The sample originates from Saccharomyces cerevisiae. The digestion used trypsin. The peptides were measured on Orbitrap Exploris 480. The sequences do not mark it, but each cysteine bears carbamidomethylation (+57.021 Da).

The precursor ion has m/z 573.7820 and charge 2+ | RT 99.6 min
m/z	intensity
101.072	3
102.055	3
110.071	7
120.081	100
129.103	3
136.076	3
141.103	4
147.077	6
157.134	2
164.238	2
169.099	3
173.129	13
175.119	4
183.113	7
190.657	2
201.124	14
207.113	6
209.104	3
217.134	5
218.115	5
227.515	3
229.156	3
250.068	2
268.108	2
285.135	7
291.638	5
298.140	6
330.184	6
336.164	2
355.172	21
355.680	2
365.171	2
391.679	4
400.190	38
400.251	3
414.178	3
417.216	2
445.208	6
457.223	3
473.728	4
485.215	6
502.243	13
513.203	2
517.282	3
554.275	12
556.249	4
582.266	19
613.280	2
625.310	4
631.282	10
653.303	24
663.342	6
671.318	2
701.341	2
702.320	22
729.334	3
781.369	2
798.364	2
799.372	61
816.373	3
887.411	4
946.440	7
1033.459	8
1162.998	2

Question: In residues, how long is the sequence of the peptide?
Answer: 10 residues in total.

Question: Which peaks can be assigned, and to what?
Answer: y1 +Q = 147.077; y2 +A = 218.115; y3 +H = 355.172; y4 +F = 502.243; y5 +E = 631.282; y6 +A = 702.320; y7 +P = 799.372; y7^2+ = 400.190; y8 +F = 946.440; y8^2+ = 473.728; y9 +S = 1033.459; b2 +IS = 201.124; y4-NH3 = 485.215; y5-H2O = 613.280; y7-H2O = 781.369; y7-NH3^2+ = 391.679; b2-H2O = 183.113; b3-H2O = 330.184; a2 = 173.129; internal PA-CO = 141.103; internal PA = 169.099; internal HA = 209.104; internal FH = 285.135; internal PAE = 298.140; internal EFH = 414.178; internal FPAE = 445.208; internal PAEFH = 582.266; internal PAEFHA = 653.303; Imm-Q = 101.072; Imm-E = 102.055; Imm-H = 110.071; Imm-F = 120.081

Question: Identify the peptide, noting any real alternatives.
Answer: ISFPAEFHAQ
Posterior probability: 99%
Not ruled out: none

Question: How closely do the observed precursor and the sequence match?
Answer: The m/z should be 573.7826 in theory, so the error is -1.0 ppm.